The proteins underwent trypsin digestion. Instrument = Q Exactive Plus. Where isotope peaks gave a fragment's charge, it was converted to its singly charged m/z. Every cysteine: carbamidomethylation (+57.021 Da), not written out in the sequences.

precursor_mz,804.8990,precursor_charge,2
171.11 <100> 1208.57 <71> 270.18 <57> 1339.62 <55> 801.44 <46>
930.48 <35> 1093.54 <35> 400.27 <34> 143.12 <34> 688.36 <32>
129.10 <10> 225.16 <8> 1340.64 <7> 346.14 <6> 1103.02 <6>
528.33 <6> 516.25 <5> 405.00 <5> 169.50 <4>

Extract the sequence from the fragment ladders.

For the precursor at m/z 804.8990 in charge state 2+, the neutral mass is 1607.783 Da.

y ladder from the C-terminus, baseline water + proton = 19.018:
y 400.27: +381.25 = a stretch that the mass alone does not identify
y 528.33: +128.06 = Q
y 688.36: +160.03 = C(+57.02)
y 801.44: +113.08 = L/I
y 930.48: +129.04 = E
y 1093.54: +163.06 = Y
y 1208.57: +115.03 = D
y 1339.62: +131.05 = M
Gap from the last y ion to MH+: 269.17 = tentatively L/I + R, order unknown

b series (read from the N-terminus; start 1.007, a proton):
b2 171.11: +170.10 = tentatively A + V, or G + L/I, order unknown
b3 270.18: +99.07 = V
b5 516.25: +246.07 = tentatively D + M, order unknown

From these steps alone: <gap 170.10>VMDYELCQ<gap 381.25>. L = Leu or Ile.

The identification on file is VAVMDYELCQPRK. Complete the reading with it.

Gap 170.10 -> VA (170.106)
Gap 381.25 -> PRK (381.249)
Calculated mass 1607.780 Da; observed 1607.783 Da.

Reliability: 99%
Peak labels:
129.10  y1-H2O
143.12  a2
171.11  b2
270.18  b3
346.14  int(VMD)
400.27  y3
516.25  b5
528.33  y4
688.36  y5
801.44  y6
930.48  y7
1093.54  y8
1208.57  y9
1339.62  y10